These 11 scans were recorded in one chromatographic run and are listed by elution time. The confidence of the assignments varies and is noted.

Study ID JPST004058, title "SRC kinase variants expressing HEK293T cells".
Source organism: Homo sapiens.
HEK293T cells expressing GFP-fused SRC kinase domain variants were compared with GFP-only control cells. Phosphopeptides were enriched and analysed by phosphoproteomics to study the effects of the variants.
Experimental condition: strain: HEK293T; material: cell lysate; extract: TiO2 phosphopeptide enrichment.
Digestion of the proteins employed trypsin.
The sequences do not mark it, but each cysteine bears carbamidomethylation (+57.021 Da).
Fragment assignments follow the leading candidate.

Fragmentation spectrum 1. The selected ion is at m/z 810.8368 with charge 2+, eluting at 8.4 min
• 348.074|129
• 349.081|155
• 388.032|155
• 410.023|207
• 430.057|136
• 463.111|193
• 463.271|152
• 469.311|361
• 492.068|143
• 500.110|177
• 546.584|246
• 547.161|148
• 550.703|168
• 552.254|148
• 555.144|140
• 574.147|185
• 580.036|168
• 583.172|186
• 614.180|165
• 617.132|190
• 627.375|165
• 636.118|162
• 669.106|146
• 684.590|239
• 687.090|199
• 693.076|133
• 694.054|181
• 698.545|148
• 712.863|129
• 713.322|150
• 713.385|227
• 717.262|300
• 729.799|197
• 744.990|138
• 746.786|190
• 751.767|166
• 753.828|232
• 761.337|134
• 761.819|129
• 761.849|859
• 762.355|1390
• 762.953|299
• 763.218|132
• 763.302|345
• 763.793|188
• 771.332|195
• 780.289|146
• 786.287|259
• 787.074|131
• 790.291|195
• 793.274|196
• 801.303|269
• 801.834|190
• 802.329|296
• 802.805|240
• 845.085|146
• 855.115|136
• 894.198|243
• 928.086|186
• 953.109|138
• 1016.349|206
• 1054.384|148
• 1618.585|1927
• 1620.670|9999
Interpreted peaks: y4 469.311, b7 761.337, y7-H3PO4 762.355, b10-H3PO4 1054.384, parent-H3PO4++ 761.849, parent-H2O++ 801.834, parent-NH3++ 802.329, parent 1620.670
Best match: RASEDTTS[Phospho]GS[Phospho]PPKK
Certainty: low, 55%

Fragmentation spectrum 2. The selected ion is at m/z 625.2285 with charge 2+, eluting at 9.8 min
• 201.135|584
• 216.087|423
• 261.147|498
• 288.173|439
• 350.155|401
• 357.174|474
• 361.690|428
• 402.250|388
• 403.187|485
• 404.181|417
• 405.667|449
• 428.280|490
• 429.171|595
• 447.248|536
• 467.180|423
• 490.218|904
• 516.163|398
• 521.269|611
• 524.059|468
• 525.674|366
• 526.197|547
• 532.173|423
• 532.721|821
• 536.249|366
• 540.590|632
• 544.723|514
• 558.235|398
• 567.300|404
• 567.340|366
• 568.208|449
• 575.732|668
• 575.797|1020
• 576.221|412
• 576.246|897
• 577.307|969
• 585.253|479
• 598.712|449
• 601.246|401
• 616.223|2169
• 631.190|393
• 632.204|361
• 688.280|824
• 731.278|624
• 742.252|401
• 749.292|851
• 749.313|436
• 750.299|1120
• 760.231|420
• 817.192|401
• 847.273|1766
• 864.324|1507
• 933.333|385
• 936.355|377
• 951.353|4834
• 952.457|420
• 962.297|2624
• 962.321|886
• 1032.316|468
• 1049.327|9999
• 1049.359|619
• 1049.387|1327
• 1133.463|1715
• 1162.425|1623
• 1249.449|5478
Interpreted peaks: y5 631.190, y6 760.231, y7 847.273, y8 962.297, y9 1049.327, y10 1162.425, b4 403.187, b5 490.218, b9 936.355, y7-H3PO4 749.292, y8-H3PO4 864.324, y9-H3PO4 951.353, y9-NH3 1032.316, y9-H2O++ 516.163, y10-H3PO4++ 532.721, b6-H2O 601.246, b7-H2O 688.280, parent-H3PO4++ 576.246, parent-H2O++ 616.223, parent 1249.449
Best match: SLSDSESDDS[Phospho]K
Certainty: moderate, 70%
Not ruled out: SLSDSES[Phospho]DDSK [very low, 25%]
Same sequence; the site is what is uncertain.

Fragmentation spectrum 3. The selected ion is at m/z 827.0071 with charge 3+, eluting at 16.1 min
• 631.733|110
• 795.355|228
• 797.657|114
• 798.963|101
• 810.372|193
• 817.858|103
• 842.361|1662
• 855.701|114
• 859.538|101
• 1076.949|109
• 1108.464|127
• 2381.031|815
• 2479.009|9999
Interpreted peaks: y15++ 817.858, parent 2479.009
Best match: TKFAS[Phospho]DDEHDEHDENGATGPVK
Certainty: very low, 35%
Not ruled out: T[Phospho]KFASDDEHDEHDENGATGPVK [very low, 20%]
Same sequence; the site is what is uncertain.

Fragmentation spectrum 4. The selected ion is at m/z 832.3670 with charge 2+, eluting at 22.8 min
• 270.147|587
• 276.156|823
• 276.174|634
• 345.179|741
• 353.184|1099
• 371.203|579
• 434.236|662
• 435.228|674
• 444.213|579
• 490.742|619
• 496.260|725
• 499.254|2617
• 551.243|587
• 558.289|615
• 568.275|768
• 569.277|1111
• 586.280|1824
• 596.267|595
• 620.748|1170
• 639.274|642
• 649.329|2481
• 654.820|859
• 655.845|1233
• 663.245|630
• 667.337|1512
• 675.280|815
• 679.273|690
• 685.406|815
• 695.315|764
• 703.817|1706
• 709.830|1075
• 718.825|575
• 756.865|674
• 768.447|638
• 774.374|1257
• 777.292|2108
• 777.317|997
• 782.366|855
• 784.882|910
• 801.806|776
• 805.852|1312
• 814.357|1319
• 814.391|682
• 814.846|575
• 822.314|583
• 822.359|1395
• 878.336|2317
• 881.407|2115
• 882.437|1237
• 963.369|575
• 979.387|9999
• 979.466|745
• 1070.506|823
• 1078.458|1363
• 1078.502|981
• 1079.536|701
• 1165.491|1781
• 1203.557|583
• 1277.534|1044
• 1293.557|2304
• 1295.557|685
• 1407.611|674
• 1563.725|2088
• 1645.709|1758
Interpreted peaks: y4 496.260, y5 663.245, y6 777.292, y7 878.336, y8 979.387, y9 1078.458, y10 1165.491, y11 1293.557, y12++ 703.817, b4 499.254, b5 586.280, y8-H3PO4 881.407, y9-H3PO4++ 490.742, y12-H3PO4++ 654.820, y12-NH3++ 695.315, b3-H2O 353.184, b5-H2O 568.275, b6-H2O 667.337, b10-H3PO4 1070.506, a5 558.289
Best match: EQLQSVTTNS[Phospho]GYTR
Certainty: low, 45%
Not ruled out: EQLQSVTTNSGY[Phospho]TR [low, 40%]; EQLQSVTTNSGYT[Phospho]R [very low, 10%]
Same sequence; the site is what is uncertain.

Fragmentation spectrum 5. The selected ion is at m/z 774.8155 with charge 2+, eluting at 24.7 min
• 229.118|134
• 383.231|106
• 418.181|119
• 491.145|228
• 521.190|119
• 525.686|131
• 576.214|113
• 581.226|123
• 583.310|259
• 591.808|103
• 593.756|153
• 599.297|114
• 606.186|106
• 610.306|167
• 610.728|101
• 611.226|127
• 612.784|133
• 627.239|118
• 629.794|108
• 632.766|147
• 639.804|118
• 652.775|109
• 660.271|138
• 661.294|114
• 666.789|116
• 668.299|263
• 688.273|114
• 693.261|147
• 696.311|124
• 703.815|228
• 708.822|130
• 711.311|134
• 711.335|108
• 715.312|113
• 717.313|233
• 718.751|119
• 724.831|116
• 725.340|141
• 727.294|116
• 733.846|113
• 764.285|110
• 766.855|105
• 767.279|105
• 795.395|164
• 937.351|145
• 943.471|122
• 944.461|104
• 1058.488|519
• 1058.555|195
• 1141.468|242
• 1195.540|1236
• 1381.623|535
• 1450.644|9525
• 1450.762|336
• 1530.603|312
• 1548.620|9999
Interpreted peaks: y5 583.310, y9 1058.488, y10 1195.540, y11 1381.623, b3 491.145, y7-NH3 795.395, b10-H3PO4 1141.468, b10-H2O++ 611.226, b11-H3PO4++ 652.775, parent 1548.620
Best match: S[Phospho]WHDMQTTTAYK
Certainty: high, 90%

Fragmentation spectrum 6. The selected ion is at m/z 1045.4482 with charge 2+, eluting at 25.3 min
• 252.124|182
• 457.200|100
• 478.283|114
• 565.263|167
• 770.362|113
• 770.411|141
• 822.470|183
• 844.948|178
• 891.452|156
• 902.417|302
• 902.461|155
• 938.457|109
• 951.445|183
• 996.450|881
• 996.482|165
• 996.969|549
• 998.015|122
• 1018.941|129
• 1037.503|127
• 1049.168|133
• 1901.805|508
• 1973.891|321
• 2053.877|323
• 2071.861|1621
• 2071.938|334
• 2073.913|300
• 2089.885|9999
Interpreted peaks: no ion series assigned
Best match: no reliable match

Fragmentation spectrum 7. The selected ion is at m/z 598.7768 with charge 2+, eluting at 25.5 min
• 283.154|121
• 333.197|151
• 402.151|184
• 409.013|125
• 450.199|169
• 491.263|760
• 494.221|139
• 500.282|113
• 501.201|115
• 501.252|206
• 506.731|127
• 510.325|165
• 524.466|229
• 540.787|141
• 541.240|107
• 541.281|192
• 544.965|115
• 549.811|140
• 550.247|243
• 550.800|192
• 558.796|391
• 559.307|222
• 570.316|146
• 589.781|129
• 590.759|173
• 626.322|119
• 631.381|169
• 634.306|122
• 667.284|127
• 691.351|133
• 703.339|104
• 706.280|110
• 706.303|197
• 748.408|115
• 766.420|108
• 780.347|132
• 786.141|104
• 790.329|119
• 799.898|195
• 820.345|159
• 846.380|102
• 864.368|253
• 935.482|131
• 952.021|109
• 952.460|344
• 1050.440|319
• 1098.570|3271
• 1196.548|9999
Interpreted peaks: y2 333.197, y4 491.263, y6 703.339, b4 494.221, b6 706.303, b8 864.368, b9 1050.440, b3-H3PO4 283.154, b7-NH3 790.329, b9-H3PO4 952.460, parent-H2O++ 589.781, parent 1196.548
Best match: RGS[Phospho]LPDTGWK
Certainty: high, 90%

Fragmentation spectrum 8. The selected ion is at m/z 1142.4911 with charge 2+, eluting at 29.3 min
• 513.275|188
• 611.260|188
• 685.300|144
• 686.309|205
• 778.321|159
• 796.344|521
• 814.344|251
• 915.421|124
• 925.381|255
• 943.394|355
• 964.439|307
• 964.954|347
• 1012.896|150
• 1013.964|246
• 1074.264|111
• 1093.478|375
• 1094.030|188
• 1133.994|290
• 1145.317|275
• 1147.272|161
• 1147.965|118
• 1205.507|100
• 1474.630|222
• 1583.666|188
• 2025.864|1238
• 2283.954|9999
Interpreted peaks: y18 2025.864, b6 685.300, b7 814.344, b8 943.394, y5-H3PO4 513.275, y18-H3PO4++ 964.439, b7-H2O 796.344, b8-H2O 925.381, parent-H3PO4++ 1093.478, parent 2283.954
Best match: EEPLSEEEPCTSTAIAS[Phospho]PEK
Certainty: moderate, 80%

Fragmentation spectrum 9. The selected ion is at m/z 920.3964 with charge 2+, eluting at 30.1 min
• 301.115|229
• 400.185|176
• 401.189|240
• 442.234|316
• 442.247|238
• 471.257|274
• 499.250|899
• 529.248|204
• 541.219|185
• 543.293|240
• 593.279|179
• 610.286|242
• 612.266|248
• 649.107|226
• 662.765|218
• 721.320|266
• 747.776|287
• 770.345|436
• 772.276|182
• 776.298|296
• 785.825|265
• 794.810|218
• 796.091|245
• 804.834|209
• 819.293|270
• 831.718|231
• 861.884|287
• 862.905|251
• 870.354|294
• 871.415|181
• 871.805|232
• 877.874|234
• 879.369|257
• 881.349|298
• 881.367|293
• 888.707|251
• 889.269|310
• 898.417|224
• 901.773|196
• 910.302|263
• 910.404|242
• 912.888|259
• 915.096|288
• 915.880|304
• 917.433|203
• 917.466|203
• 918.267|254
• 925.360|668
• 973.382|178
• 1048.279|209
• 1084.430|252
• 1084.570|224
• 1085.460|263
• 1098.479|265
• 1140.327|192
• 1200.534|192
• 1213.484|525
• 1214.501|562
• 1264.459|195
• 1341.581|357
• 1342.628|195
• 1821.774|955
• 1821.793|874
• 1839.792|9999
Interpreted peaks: y8 1084.430, y9 1213.484, y12++ 770.345, b3 301.115, b4 400.185, b5 499.250, y4-H3PO4 442.247, y5-H3PO4 543.293, y7-NH3 881.349, y10-NH3++ 662.765, y11-H3PO4 1342.628, b6-NH3 610.286, a5 471.257, parent-H3PO4++ 871.415, parent 1839.792
Best match: GQDVVQEWQETS[Phospho]PTR
Certainty: moderate, 75%
Not ruled out: GQDVVQEWQETSPT[Phospho]R [very low, 10%]; GQDVVQEWQET[Phospho]SPTR [very low, 5%]
Same sequence; the site is what is uncertain.

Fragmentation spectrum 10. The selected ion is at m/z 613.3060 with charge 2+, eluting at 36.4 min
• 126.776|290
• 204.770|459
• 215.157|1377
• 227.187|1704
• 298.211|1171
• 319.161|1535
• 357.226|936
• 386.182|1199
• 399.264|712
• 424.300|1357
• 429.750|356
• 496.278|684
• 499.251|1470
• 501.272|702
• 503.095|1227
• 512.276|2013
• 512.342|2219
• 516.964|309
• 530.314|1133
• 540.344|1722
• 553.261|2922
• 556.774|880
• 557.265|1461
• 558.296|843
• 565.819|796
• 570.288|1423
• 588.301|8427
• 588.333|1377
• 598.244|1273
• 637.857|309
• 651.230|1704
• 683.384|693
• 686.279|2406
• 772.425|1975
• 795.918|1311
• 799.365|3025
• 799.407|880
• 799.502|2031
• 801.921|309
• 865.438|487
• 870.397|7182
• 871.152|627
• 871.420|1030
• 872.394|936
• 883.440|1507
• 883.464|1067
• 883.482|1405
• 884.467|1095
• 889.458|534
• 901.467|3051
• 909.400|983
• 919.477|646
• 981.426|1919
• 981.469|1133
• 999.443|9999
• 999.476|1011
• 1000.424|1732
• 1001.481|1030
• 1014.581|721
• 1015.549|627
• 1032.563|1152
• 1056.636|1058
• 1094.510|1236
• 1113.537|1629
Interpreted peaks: y3 319.161, y6 686.279, y7 799.365, y8 870.397, y9 999.443, y10++ 556.774, b5 540.344, y5-H3PO4 501.272, y6-H3PO4 588.301, y8-H3PO4 772.425, y9-H3PO4 901.467, y9-H2O 981.426, y10-H2O 1094.510, b8-H2O 889.458
Best match: LLEAISS[Phospho]LDGK
Certainty: high, 90%
Not ruled out: LLEAIS[Phospho]SLDGK [very low, 5%]
Same sequence; the site is what is uncertain.

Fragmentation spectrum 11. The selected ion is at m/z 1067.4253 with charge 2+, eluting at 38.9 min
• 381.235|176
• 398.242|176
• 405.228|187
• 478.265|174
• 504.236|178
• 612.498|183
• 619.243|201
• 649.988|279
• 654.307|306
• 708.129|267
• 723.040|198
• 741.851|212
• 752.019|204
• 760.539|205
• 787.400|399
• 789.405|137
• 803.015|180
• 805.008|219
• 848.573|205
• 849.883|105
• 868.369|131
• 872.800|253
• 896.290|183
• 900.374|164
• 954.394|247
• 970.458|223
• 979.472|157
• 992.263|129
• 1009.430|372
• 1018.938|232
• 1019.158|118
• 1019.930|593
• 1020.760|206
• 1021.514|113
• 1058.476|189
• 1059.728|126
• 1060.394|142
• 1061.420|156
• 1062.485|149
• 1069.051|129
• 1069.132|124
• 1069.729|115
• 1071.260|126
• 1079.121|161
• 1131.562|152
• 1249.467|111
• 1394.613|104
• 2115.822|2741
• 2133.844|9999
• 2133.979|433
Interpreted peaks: y4 478.265, y7 787.400, y8 954.394, b7 900.374, b10-H3PO4 1249.467, parent 2133.844
Best match: EECPRPMS[Phospho]IS[Phospho]PPDFSPK
Certainty: high, 90%